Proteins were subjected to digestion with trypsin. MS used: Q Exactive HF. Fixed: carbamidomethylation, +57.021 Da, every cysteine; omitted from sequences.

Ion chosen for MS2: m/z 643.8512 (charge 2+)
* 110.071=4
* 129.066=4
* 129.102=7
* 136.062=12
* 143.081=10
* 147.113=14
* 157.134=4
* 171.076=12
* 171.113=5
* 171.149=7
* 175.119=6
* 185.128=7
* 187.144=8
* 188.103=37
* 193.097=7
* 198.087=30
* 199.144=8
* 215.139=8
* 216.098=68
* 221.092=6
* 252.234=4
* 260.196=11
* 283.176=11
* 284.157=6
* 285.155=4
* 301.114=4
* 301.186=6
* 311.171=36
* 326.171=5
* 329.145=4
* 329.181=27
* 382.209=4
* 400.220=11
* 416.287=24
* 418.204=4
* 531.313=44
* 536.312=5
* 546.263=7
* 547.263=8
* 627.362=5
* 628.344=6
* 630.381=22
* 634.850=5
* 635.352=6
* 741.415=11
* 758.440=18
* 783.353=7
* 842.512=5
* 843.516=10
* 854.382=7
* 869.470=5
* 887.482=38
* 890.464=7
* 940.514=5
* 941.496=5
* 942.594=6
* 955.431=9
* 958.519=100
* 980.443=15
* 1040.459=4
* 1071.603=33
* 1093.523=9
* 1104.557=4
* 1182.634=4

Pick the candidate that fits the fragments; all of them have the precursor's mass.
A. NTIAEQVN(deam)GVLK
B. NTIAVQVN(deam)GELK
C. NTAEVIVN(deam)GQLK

The answer is NTIAEQVN(deam)GVLK, option A. Ion matches (b and y): 12 for A, 9 for B and 5 for C.

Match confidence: 99%
Annotated peaks: 147.113 -> y1; 260.196 -> y2; 416.287 -> y4; 531.313 -> y5; 630.381 -> y6; 758.440 -> y7; 887.482 -> y8; 958.519 -> y9; 1071.603 -> y10; 216.098 -> b2; 329.181 -> b3; 400.220 -> b4; 129.102 -> y1-18; 741.415 -> y7-17; 869.470 -> y8-18; 940.514 -> y9-18; 941.496 -> y9-17; 198.087 -> b2-18; 311.171 -> b3-18; 382.209 -> b4-18; 854.382 -> b8-17; 188.103 -> a2; 301.186 -> a3; 634.850 -> p-18^2; 157.134 -> int(IA-28); 185.128 -> int(IA); 187.144 -> int(TI-28); 215.139 -> int(TI); 329.145 -> int(AEQ); 635.352 -> p-18^2+i